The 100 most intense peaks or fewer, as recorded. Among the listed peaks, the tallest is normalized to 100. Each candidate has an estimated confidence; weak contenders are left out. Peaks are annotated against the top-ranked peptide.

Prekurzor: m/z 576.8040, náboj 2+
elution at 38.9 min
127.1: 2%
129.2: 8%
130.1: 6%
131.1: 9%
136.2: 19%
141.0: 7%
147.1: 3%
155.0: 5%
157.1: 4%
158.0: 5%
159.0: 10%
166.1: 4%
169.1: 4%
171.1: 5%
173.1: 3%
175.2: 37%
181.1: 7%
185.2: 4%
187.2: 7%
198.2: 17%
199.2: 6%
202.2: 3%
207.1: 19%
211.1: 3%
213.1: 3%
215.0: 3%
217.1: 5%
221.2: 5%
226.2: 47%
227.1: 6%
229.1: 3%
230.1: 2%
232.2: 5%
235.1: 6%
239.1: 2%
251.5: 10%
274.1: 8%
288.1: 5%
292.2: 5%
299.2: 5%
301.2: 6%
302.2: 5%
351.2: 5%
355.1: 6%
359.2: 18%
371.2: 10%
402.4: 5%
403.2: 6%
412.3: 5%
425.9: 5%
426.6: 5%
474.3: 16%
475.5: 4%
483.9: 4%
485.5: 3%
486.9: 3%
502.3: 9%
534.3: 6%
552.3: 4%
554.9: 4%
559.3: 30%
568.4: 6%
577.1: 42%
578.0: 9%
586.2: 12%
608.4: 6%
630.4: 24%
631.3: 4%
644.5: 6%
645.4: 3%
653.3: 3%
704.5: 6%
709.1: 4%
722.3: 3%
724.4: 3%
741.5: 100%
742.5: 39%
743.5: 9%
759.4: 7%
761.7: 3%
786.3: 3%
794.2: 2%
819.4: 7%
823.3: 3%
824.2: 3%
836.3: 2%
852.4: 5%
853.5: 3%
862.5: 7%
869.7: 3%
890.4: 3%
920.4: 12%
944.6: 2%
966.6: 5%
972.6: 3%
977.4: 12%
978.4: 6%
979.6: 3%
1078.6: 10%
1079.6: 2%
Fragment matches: y7 741.5 | y7 M+1 742.5 | y1 175.2 | y3 359.2 | y4 474.3 | a2 159.0 | y7^2 371.2 | b2 187.2 | y6 644.5 | y9 966.6 | b4 412.3 | y2 288.1 | y8-NH3 852.4 | y4 M+1 475.5 | y1-H2O 157.1 | b2-H2O 169.1 | y7-NH3 724.4 | y8-NH3 M+1 853.5
Suggested sequence: ADPQPGIDAIR
Estimated probability: 0.99
Molecular formula: C49H81N15O17
Cleavages seen: 7 of 10
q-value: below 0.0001
Protein match: Acyl-AMP synthetase (MSMEI_3384, I7G1Y7)
Taxon: Mycolicibacterium smegmatis
Observed mass: 1151.593 Da
Residues the ladder does not order: A1-D2, P3-Q4, G6-I7

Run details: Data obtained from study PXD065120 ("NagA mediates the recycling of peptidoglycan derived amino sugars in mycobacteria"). The sample material stems from Mycolicibacterium smegmatis. Experimental condition: material: whole cells; medium: Middlebrook 7H9; time: mid-exponential phase (OD600 0.8); genotype: wild type. Cleaved with trypsin. Spectra were acquired on Orbitrap Fusion. Expect fragment mass errors of up to 0.5 m/z.